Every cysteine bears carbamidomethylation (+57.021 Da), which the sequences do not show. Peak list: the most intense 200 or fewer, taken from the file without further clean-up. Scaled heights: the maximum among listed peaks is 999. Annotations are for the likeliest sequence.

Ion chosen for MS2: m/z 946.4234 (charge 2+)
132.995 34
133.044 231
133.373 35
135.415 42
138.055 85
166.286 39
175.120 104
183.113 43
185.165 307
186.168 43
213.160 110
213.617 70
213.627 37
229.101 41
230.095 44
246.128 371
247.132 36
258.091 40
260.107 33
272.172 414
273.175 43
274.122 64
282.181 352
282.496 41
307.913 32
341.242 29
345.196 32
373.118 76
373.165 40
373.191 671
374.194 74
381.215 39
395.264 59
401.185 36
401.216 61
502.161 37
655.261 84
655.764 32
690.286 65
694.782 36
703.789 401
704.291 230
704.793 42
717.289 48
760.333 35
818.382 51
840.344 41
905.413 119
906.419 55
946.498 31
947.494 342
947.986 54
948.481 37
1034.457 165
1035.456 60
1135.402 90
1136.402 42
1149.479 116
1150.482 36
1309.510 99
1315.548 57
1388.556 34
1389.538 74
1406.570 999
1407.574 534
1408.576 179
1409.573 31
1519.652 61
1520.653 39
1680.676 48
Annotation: 133.044 C(cam) immonium, 175.120 y1+, 185.165 a2+, 186.168 a2+ 13C, 213.160 b2+, 230.095 PC-CO internal, 246.128 CL-CO internal, 247.132 CL-CO internal 13C, 258.091 PC internal, 260.107 VC internal, 272.172 y2+, 273.175 y2+ 13C, 274.122 CL internal, 345.196 a3+, 373.118 PCD internal, 373.191 b3+, 374.194 b3+ 13C, 401.216 y3+, 502.161 PCDE internal, 655.261 y10++, 655.764 y10++ 13C, 690.286 y5+, 694.782 y11-H2O++, 703.789 y11++, 704.291 y11++ 13C, 704.793 y11++ 13C2, 717.289 PCDESK internal, 760.333 y12++, 818.382 y6+, 840.344 y13++, 905.413 y7+, 906.419 y7+ 13C, 1034.457 y8+, 1035.456 y8+ 13C, 1149.479 y9+, 1150.482 y9+ 13C, 1309.510 y10+, 1388.556 y11-H2O+, 1389.538 y11-NH3+, 1406.570 y11+, 1407.574 y11+ 13C, 1408.576 y11+ 13C2, 1409.573 y11+ 13C3, 1519.652 y12+, 1520.653 y12+ 13C
Peptide matches:
1. LVCLPCDESKCEEPR [0.99]
Molecular formula: C76H126N22O28S3
Calculated mass: 1890.8274 Da
Precursor mass error: +2.6 ppm
From protein: Cysteine-rich motor neuron 1 protein (CRIM1, Q9NZV1)
Location: 35-49
Measured neutral mass: 1890.832 Da
Stretches of unproven order: L1-V2, C11-E12

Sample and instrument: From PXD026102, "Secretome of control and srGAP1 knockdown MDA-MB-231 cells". The sample under study is from Homo sapiens. Recorded for this sample: strain: MDA-MB-231; material: conditioned medium (secretome); health: breast cancer; time: 48 h conditioning. The proteins were cleaved with trypsin. Spectrometer: Q Exactive HF.